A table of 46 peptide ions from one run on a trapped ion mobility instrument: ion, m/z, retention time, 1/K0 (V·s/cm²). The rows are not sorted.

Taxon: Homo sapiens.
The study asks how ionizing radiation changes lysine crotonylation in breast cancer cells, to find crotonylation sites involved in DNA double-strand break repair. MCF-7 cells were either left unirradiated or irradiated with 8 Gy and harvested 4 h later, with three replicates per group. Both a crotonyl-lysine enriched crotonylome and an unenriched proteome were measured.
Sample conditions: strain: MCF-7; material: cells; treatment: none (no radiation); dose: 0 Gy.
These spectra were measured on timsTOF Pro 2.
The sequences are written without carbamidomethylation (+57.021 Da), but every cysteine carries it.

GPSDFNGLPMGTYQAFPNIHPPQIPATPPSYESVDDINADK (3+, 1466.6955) RT 77.5 min; 1/K0 = 1.189
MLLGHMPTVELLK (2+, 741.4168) RT 57.3 min; 1/K0 = 1.065
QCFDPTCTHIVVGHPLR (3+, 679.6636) RT 30.8 min; 1/K0 = 0.983
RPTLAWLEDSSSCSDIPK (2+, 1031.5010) RT 44.7 min; 1/K0 = 1.217
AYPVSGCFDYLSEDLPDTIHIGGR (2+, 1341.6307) RT 72.7 min; 1/K0 = 1.344
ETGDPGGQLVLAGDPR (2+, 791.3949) RT 30.6 min; 1/K0 = 1.040
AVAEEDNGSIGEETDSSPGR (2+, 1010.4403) RT 13.0 min; 1/K0 = 1.152
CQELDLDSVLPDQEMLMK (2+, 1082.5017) RT 74.8 min; 1/K0 = 1.220
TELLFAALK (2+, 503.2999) RT 54.4 min; 1/K0 = 0.852
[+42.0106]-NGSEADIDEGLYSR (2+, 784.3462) RT 36.4 min; 1/K0 = 1.031
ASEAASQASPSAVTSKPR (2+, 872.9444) RT 6.3 min; 1/K0 = 1.139
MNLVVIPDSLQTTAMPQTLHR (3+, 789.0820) RT 64.7 min; 1/K0 = 1.030
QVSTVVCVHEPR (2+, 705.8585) RT 13.0 min; 1/K0 = 1.030
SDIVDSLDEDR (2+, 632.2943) RT 29.8 min; 1/K0 = 0.946
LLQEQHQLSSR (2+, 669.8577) RT 7.0 min; 1/K0 = 0.966
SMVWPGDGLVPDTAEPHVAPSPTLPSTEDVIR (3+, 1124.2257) RT 72.8 min; 1/K0 = 1.096
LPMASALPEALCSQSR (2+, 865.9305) RT 50.9 min; 1/K0 = 1.095
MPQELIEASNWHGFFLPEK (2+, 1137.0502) RT 71.6 min; 1/K0 = 1.346
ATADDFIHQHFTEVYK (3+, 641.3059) RT 39.9 min; 1/K0 = 0.903
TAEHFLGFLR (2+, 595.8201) RT 40.5 min; 1/K0 = 0.943
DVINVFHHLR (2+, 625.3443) RT 30.0 min; 1/K0 = 0.973
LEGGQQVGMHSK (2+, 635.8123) RT 4.5 min; 1/K0 = 0.963
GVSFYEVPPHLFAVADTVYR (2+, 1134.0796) RT 74.6 min; 1/K0 = 1.285
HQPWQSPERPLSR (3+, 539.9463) RT 10.0 min; 1/K0 = 0.839
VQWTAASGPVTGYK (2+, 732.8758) RT 30.1 min; 1/K0 = 1.012
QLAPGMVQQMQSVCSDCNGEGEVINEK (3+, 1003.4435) RT 46.5 min; 1/K0 = 1.054
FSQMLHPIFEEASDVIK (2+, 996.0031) RT 64.2 min; 1/K0 = 1.224
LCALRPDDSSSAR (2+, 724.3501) RT 8.3 min; 1/K0 = 1.005
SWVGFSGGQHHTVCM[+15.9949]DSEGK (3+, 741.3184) RT 13.0 min; 1/K0 = 0.949
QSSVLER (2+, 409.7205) RT 1.6 min; 1/K0 = 0.781
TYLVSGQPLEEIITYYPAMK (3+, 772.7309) RT 80.0 min; 1/K0 = 0.990
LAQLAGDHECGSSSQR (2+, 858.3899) RT 6.2 min; 1/K0 = 1.112
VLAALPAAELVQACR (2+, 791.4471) RT 55.8 min; 1/K0 = 1.072
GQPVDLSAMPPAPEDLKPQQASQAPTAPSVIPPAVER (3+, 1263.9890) RT 60.9 min; 1/K0 = 1.137
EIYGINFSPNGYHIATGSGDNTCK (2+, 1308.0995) RT 49.2 min; 1/K0 = 1.295
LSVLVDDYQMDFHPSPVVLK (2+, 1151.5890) RT 67.2 min; 1/K0 = 1.326
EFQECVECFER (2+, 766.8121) RT 32.4 min; 1/K0 = 1.014
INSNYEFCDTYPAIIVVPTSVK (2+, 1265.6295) RT 72.8 min; 1/K0 = 1.333
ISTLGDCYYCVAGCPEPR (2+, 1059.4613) RT 40.5 min; 1/K0 = 1.176
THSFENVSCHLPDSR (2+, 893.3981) RT 13.8 min; 1/K0 = 1.108
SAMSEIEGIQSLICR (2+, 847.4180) RT 70.6 min; 1/K0 = 1.074
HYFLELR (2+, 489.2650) RT 28.4 min; 1/K0 = 0.891
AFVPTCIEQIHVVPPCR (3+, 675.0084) RT 53.3 min; 1/K0 = 0.912
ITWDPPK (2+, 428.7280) RT 20.6 min; 1/K0 = 0.767
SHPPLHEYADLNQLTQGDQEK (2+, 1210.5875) RT 28.0 min; 1/K0 = 1.263
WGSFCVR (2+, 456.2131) RT 25.4 min; 1/K0 = 0.781